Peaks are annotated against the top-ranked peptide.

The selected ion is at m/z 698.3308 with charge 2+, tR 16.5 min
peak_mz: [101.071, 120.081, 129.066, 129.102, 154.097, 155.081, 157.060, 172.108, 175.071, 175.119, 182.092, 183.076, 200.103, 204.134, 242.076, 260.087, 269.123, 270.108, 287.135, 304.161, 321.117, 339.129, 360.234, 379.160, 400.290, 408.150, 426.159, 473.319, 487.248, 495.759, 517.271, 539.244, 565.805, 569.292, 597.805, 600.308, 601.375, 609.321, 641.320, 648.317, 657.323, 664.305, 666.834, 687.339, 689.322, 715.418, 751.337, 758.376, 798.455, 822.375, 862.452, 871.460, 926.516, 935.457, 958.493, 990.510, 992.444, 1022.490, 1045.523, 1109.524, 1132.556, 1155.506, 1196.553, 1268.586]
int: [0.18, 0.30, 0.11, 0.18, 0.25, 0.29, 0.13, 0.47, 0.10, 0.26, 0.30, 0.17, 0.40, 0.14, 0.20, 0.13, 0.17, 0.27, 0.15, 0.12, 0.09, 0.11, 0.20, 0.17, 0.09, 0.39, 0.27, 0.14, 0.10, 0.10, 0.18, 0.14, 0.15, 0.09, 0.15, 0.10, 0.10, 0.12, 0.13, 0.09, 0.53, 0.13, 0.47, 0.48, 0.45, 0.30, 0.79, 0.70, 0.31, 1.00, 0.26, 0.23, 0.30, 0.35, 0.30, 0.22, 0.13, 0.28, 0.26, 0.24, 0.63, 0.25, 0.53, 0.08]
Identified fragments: 175.119 y1, 304.161 y2, 517.271 y4, 664.305 y5, 751.337 y6, 822.375 y7, 935.457 y8, 1022.490 y9, 1109.524 y10, 1196.553 y11, 200.103 b2, 287.135 b3, 600.308 y5-CH4SO, 687.339 y6-CH4SO, 758.376 y7-CH4SO, 871.460 y8-CH4SO, 958.493 y9-CH4SO, 1045.523 y10-CH4SO, 1132.556 y11-CH4SO, 182.092 b2-H2O, 183.076 b2-NH3, 269.123 b3-H2O, 270.108 b3-NH3, 101.071 a1, 172.108 a2, 689.322 precursor-H2O²⁺
Best hit: QASSSLASM(+15.99)NVER
Match probability: 99%
Monoisotopic mass: 1394.6460 Da | Error: +0.8 ppm | Share of listed intensity explained: 55% | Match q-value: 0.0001 | Protein: Muscular LMNA-interacting protein (MLIP, Q5VWP3) | Position in protein: 513-525 | Taxon: Homo sapiens | Observed mass: 1394.647 Da | Residues whose order the peaks leave open: Q1-A2, N10-V11

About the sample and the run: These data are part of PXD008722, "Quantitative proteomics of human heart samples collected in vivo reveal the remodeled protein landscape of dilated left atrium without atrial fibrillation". The sample material stems from Homo sapiens. Sample conditions: material: right atrium biopsy; clinical group: mitral valve regurgitation; fraction: 12. Protease: trypsin. Recorded with HCD fragmentation (instrument: Q Exactive).